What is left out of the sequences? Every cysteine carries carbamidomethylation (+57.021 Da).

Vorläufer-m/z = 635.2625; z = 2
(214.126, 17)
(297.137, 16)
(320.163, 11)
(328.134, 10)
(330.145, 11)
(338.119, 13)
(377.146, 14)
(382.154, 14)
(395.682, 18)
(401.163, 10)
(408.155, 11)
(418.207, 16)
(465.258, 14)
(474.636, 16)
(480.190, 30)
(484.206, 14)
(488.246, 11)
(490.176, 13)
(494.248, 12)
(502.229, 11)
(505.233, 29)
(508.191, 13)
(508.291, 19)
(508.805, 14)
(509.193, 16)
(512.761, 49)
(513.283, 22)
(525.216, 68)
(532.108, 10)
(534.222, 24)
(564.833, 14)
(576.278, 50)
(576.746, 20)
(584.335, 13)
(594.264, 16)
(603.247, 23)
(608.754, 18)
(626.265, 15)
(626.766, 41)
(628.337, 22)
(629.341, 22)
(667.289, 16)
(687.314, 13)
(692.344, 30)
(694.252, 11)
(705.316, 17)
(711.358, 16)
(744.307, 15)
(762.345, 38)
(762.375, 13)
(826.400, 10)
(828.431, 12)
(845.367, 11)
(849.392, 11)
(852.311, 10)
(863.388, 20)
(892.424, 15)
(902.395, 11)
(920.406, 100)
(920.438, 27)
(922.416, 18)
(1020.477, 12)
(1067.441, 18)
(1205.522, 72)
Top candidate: AMM(+15.99)GTGEASGEGR (prob. 99%)
PTMs: oxidation on M3
Formula: C47H80N16O21S2
Monoisotopic mass: 1268.5125 Da
Precursor error: -1.6 ppm
Explained intensity: 37%
Bond coverage: 8 of 12
From protein: Cell division protein FtsZ (ftsZ, Q57C84)
What each peak is:
- 920.406: y(10)
- 525.216: y(11)-H2O++
- 576.278: y(6)
- 762.345: y(8)
- 505.233: y(5)
- 534.222: y(11)++
- 863.388: y(9)
- 1067.441: y(11)
- 705.316: y(7)
- 418.207: y(4)
- 626.265: prec-H2O++
- 490.176: b(5)-H2O
- 508.191: b(5)
- 687.314: y(7)-H2O
- 502.229: y(11)-CH4SO++
- 845.367: y(9)-H2O
- 694.252: b(7)
- 902.395: y(10)-H2O
- 852.311: b(9)

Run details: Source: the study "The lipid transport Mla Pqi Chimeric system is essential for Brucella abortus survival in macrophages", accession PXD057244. Taxon: Brucella abortus. The protease used was trypsin. Analysis was carried out on timsTOF Pro.